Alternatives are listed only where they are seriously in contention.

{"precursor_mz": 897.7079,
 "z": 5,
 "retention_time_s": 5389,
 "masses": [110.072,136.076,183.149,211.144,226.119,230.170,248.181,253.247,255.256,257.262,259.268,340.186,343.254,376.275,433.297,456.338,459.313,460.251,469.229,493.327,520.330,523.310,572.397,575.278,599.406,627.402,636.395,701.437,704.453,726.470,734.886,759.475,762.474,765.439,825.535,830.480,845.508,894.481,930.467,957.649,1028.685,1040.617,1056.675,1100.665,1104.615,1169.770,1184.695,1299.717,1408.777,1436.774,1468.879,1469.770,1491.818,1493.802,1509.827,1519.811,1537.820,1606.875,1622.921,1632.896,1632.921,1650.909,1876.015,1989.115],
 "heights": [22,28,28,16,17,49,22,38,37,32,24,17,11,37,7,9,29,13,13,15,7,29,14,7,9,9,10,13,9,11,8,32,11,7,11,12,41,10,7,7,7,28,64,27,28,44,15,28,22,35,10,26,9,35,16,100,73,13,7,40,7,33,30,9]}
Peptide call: (+229.16)-LLFGGQPLEDHTIPQIYGAIK(+229.16)PTAVYVPLEEIM(+15.99)K(+229.16)
Estimated probability: 0.90
Elemental formula: C201[13C]12H338N43[15N]3O56S
Calculated monoisotopic mass: 4483.5049 Da
Mass error: -0.4 ppm
Explained intensity: 62%
Backbone bonds with an ion: 16 of 33
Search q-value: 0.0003
Protein match: Aldehyde dehydrogenase domain-containing protein (KIW84_041706, A0A9D5ASE6)
Residues: 396-429
Ions assigned:
110.072 → imm. H
136.076 → imm. Y
183.149 → internal PL-CO
211.144 → internal PL
226.119 → internal QP
230.170 → tag ion
340.186 → internal PLE
343.254 → b1
376.275 → y1
456.338 → b2
459.313 → y2-CH4SO
469.229 → internal PLEE
523.310 → y2
572.397 → y3-CH4SO
599.406 → internal GAIK(+229.16)
627.402 → internal K(+229.16)PTA
636.395 → y3
701.437 → y4-CH4SO
765.439 → y4
830.480 → y5-CH4SO
845.508 → b6
894.481 → y5
1040.617 → y7-CH4SO
1104.615 → y7
1184.695 → b9
1299.717 → b10
1408.777 → a11
1436.774 → b11
1509.827 → a12
1519.811 → b12-H2O
1537.820 → b12
1622.921 → a13
1632.896 → b13-H2O
1650.909 → b13
1876.015 → b15
1989.115 → b16

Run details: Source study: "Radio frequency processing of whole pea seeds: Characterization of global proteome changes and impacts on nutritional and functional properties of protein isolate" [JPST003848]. Organism: Lathyrus oleraceus subsp. oleraceus. Sample conditions: material: seed protein isolate. Proteolytic enzyme: trypsin. These spectra were measured on Q Exactive.